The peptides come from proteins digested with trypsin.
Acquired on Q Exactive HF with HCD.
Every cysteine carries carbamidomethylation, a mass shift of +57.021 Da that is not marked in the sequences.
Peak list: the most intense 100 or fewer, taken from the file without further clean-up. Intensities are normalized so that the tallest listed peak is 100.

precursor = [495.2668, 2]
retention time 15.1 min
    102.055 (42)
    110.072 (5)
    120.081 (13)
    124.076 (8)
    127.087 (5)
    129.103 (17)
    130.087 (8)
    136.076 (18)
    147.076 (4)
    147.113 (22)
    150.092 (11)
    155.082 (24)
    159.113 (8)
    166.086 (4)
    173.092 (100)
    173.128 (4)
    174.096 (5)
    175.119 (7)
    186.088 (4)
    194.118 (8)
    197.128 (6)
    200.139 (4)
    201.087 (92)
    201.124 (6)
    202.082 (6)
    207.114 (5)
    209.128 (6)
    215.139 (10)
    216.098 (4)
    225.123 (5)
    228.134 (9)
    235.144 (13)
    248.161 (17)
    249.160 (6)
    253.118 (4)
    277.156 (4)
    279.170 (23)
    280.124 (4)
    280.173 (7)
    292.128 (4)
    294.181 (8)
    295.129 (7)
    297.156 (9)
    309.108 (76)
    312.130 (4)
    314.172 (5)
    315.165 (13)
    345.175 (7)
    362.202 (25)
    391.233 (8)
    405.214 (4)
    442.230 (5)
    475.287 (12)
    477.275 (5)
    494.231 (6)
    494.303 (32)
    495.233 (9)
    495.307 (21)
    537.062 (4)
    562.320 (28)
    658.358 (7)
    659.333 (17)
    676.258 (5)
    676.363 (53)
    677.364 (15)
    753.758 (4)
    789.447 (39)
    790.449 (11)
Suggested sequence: AEINSLNTK
Certainty: 99%
Mods: none
Elemental formula: C41H72N12O16
Cleavages seen: 7 of 8
Observed mass: 988.519 Da
Order not shown by the fragments: A1-E2
What each peak is: 102.055 E immonium | 129.103 y1-H2O | 130.087 y1-NH3 | 147.113 y1 | 173.092 a2 | 173.128 SL-CO internal | 174.096 a2 iso1 | 200.139 IN-CO internal | 201.087 b2 | 201.124 SL internal | 202.082 NS internal | 216.098 NT internal | 228.134 IN internal | 248.161 y2 | 297.156 INS-H2O internal | 314.172 b3 | 315.165 INS internal | 345.175 y3-NH3 | 362.202 y3 | 475.287 y4 | 562.320 y5 | 658.358 y6-H2O | 659.333 y6-NH3 | 676.363 y6 | 677.364 y6 iso1 | 789.447 y7 | 790.449 y7 iso1